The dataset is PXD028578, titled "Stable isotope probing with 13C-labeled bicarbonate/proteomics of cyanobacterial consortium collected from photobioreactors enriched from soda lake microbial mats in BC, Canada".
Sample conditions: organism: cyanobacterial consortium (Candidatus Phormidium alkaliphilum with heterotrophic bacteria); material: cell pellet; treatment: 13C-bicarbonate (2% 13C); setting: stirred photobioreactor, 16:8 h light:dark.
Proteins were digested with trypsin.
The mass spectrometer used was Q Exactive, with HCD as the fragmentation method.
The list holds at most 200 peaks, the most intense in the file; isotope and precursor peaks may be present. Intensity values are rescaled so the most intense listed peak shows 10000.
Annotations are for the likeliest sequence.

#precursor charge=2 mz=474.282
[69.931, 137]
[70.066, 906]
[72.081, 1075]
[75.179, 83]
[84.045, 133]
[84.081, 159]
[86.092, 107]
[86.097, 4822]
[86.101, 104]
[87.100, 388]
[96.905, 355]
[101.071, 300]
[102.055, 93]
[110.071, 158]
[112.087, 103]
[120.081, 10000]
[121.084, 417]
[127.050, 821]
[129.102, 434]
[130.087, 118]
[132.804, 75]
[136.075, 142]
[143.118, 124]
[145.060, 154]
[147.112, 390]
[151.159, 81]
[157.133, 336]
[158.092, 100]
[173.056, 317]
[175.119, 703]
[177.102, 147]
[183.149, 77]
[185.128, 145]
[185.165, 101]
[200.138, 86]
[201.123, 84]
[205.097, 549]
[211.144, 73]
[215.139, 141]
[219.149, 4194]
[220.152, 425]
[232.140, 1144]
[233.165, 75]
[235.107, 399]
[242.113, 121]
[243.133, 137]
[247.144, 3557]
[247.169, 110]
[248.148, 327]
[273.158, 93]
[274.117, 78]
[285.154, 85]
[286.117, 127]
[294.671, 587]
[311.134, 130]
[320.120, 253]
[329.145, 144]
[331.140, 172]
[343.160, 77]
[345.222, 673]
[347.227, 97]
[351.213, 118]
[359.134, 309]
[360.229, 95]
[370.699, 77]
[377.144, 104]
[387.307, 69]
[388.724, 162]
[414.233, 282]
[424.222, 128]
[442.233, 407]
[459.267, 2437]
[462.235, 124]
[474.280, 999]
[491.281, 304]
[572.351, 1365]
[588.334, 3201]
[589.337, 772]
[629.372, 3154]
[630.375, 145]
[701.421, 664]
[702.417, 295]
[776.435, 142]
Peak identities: 70.066 -> Imm-P | 72.081 -> Imm-V | 84.081 -> Imm-K-NH3 | 86.097 -> Imm-L/I | 87.100 -> Imm-L/I iso1 | 120.081 -> Imm-F | 121.084 -> Imm-F iso1 | 127.050 -> internal-GS-H2O | 129.102 -> y1-H2O | 130.087 -> y1-NH3 | 145.060 -> internal-GS | 147.112 -> y1 | 183.149 -> internal-IP-CO | 201.123 -> internal-SI | 211.144 -> internal-IP | 219.149 -> a2 | 220.152 -> a2 iso1 | 242.113 -> internal-PGS | 247.144 -> b2 | 248.148 -> b2 iso1 | 294.671 -> y6^2+ | 329.145 -> internal-PGSS | 347.227 -> y3 | 351.213 -> y7^2+ | 360.229 -> b3 | 474.280 -> p^2+ | 491.281 -> y5 | 588.334 -> y6 | 589.337 -> y6 iso1 | 701.421 -> y7
Best candidate: FVIPGSSIK [0.45]; or FVIPGSSLK [0.45]
These differ only by I and L, which have the same mass.
Measured neutral mass: 946.549 Da
Apparently also in the isolation window: GDFGLNIGR [z=2] - 173.056 -> b2 | 175.119 -> y1 | 232.140 -> y2 | 345.222 -> y3 | 377.144 -> b4 | 459.267 -> y4 | 572.351 -> y5 | 629.372 -> y6